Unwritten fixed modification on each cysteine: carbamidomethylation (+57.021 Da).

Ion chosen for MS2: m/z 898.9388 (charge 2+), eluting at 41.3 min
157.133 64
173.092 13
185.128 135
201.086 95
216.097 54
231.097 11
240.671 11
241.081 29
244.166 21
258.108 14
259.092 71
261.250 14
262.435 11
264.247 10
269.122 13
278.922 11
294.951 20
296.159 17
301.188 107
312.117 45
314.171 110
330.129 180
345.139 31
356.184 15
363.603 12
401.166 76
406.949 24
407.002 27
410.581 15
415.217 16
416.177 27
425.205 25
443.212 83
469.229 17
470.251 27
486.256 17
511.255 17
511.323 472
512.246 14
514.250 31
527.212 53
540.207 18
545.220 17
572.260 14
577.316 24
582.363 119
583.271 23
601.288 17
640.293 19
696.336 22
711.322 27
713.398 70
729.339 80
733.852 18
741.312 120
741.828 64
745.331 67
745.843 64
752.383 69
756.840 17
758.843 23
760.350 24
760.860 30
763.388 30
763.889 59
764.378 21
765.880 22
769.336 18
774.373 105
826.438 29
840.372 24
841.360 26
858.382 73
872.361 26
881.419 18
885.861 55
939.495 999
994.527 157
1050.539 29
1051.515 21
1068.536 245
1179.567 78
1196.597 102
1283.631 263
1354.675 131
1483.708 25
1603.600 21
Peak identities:
y2 +PK: 244.166
y3 +G: 301.188
y5 +PL: 511.323
y6 +A: 582.363
y7 +M: 713.398
y9 +PE: 939.495
y9²⁺: 470.251
y10 +E: 1068.536
y11 +Q: 1196.597
y12 +S: 1283.631
y13 +A: 1354.675
y14 +E: 1483.708
b2 +LA: 185.128
b3 +E: 314.171
b4 +E: 443.212
b5 +A: 514.250
b6 +S: 601.288
b7 +Q: 729.339
b8 +E: 858.382
y10-H2O: 1050.539
y10-NH3: 1051.515
y11-NH3: 1179.567
y14-NH3²⁺: 733.852
b3-H2O: 296.159
b4-H2O: 425.205
b6-H2O: 583.271
b7-H2O: 711.322
b8-H2O: 840.372
b8-NH3: 841.360
a2: 157.133
a4: 415.217
a5: 486.256
internal AE-CO: 173.092
internal AE: 201.086
internal SQ: 216.097
internal EE-CO: 231.097
internal EE-H2O: 241.081
internal QE: 258.108
internal EE: 259.092
internal AEE-H2O: 312.117
internal AEE: 330.129
internal SQE: 345.139
internal AEEA: 401.166
internal EASQ: 416.177
Call: LAEEASQEPEMAPLGPK, near certain
Modifications: none | Molecular formula: C77H125N19O28S | Theoretical neutral mass: 1795.8662 Da | Explained intensity: 74% | Measured neutral mass: 1795.863 Da | Order taken from the database: L1-A2, P9-E10, P13-L14, P16-K17

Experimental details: Species of origin: Homo sapiens. Frag. method: HCD.